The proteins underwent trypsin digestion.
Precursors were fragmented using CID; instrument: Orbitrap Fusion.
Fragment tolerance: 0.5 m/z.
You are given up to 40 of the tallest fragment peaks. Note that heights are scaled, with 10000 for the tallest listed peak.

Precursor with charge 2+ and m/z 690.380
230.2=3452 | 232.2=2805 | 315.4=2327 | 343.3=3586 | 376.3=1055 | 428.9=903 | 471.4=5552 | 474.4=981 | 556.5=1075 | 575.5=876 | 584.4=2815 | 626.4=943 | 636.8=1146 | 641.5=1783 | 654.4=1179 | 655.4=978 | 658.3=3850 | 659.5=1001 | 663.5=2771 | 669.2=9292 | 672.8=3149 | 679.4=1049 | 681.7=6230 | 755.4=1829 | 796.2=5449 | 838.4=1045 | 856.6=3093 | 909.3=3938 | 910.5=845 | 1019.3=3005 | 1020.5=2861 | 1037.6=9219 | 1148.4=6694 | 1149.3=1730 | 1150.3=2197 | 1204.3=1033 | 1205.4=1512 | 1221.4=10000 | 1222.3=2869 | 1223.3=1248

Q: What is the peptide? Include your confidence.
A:
- (+229.16)-IQIGNTYEGR - 99%

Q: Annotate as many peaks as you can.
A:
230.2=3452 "unknown" | 232.2=2805 "y2+" | 315.4=2327 "a1+" | 343.3=3586 "b1+" | 376.3=1055 "unknown" | 428.9=903 "unknown" | 471.4=5552 "b2+" | 474.4=981 "unknown" | 556.5=1075 "a3+" | 575.5=876 "unknown" | 584.4=2815 "b3+" | 626.4=943 "unknown" | 636.8=1146 "unknown" | 641.5=1783 "b4+" | 654.4=1179 "unknown" | 655.4=978 "unknown" | 658.3=3850 "unknown" | 659.5=1001 "unknown" | 663.5=2771 "unknown" | 669.2=9292 "unknown" | 672.8=3149 "unknown" | 679.4=1049 "unknown" | 681.7=6230 "precursor-H2O++" | 755.4=1829 "b5+" | 796.2=5449 "y7+" | 838.4=1045 "b6-H2O+" | 856.6=3093 "b6+" | 909.3=3938 "y8+" | 910.5=845 "unknown" | 1019.3=3005 "b7+" | 1020.5=2861 "unknown" | 1037.6=9219 "y9+" | 1148.4=6694 "unknown" | 1149.3=1730 "unknown" | 1150.3=2197 "unknown" | 1204.3=1033 "unknown" | 1205.4=1512 "unknown" | 1221.4=10000 "unknown" | 1222.3=2869 "unknown" | 1223.3=1248 "unknown"

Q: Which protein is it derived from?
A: Carboxypeptidase A1 (CPA1, P15085), residues 146 to 155.